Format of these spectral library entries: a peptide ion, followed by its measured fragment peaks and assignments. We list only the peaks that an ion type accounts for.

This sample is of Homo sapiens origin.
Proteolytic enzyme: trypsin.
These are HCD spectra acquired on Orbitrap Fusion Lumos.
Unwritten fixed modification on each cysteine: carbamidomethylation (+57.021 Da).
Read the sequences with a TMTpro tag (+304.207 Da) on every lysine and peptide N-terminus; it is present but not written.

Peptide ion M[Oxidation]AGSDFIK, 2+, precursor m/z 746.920
<pre>
(305.215; 51) = cleaved tag
(451.321; 183) = y1
(452.250; 58) = b1
(564.405; 57) = y2
(711.473; 122) = y3
(714.921; 1000) = precursor-CH4SO++
(718.370; 116) = b5-CH4SO
(782.367; 63) = b5
(826.499; 42) = y4
(865.438; 59) = b6-CH4SO
(913.531; 31) = y5
(929.436; 40) = b6
(970.552; 66) = y6
(978.521; 93) = b7-CH4SO
(1041.589; 90) = y7
(1042.520; 46) = b7
</pre>
Est. probability: 99%

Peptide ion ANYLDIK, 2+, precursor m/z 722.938
<pre>
(305.214; 148) = cleaved tag
(348.257; 66) = a1
(376.252; 275) = b1
(451.321; 372) = y1
(490.295; 225) = b2
(506.224; 34) = int. NYLD
(564.405; 630) = y2
(625.364; 148) = a3
(653.358; 299) = b3
(679.431; 350) = y3
(713.932; 55) = precursor-H2O++
(714.425; 117) = precursor-NH3++
(738.448; 54) = a4
(766.442; 295) = b4
(792.516; 196) = y4
(881.469; 1000) = b5
(955.579; 130) = y5
(966.558; 50) = a6
(994.553; 323) = b6
(1069.621; 197) = y6
</pre>
Est. probability: 99%